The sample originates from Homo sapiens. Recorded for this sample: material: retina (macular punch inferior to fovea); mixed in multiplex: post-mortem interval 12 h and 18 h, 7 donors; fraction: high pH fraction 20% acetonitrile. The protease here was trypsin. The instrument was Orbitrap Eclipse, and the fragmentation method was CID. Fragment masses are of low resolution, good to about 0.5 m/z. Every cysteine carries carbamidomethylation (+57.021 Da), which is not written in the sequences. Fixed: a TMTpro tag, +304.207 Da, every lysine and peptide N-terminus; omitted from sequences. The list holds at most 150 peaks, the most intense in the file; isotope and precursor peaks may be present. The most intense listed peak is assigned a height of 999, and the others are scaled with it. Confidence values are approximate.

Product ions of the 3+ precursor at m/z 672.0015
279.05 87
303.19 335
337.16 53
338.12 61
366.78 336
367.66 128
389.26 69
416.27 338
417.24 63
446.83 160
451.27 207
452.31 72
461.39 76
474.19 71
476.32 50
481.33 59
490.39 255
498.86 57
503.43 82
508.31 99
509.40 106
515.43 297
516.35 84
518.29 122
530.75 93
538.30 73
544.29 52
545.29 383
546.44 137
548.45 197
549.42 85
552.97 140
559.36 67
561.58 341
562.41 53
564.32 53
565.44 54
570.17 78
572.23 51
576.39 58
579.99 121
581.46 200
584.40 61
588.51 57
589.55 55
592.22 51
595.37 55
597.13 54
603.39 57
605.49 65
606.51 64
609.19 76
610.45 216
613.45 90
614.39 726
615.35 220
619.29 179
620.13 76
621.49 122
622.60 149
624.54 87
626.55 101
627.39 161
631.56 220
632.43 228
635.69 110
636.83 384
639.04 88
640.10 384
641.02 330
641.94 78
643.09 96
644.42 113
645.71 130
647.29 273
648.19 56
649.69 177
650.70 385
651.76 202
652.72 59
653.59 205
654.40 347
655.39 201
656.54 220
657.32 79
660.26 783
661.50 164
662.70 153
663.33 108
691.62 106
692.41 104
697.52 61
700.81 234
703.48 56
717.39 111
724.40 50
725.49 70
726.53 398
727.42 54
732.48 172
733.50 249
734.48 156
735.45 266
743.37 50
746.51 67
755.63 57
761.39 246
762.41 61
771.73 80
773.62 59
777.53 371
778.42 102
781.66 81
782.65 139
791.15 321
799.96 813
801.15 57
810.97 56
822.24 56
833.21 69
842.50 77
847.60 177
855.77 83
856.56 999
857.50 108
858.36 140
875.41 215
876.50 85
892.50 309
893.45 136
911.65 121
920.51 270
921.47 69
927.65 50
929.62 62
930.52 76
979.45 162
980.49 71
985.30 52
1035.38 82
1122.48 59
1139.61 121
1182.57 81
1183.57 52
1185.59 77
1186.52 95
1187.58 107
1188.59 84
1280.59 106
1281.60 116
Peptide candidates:
* PIVYDSCNSEEIQR (confidence 0.99)
Modified residues: only the fixed ones; Chemical formula: C79[13C]7H137N21[15N]2O30S; Precursor mass error: +1.4 ppm; Share of listed intensity explained: 39%; Taxon: Homo sapiens; Stretches of unproven order: P1-I2, S9-E10
Explained peaks:
m/z 303.19: y2
m/z 416.27: y3
m/z 545.29: y4
m/z 761.39: y6
m/z 875.41: y7
m/z 1035.38: y8
m/z 518.29: y8^2+
m/z 1122.48: y9
m/z 619.29: y10^2+
m/z 700.81: y11^2+
m/z 515.43: b2
m/z 614.39: b3
m/z 777.53: b4
m/z 892.50: b5
m/z 979.45: b6
m/z 1139.61: b7
m/z 627.39: b8^2+
m/z 735.45: b10^2+
m/z 799.96: b11^2+
m/z 856.56: b12^2+
m/z 920.51: b13^2+
m/z 743.37: y6-18
m/z 726.53: b10-18^2+
m/z 791.15: b11-18^2+
m/z 847.60: b12-18^2+
m/z 561.58: y9^2+ or b7-18^2+
m/z 417.24: y3 M+1
m/z 516.35: b2 M+1
m/z 546.44: y4 M+1
m/z 615.35: b3 M+1
m/z 762.41: y6 M+1
m/z 778.42: b4 M+1
m/z 876.50: y7 M+1
m/z 893.45: b5 M+1
m/z 980.49: b6 M+1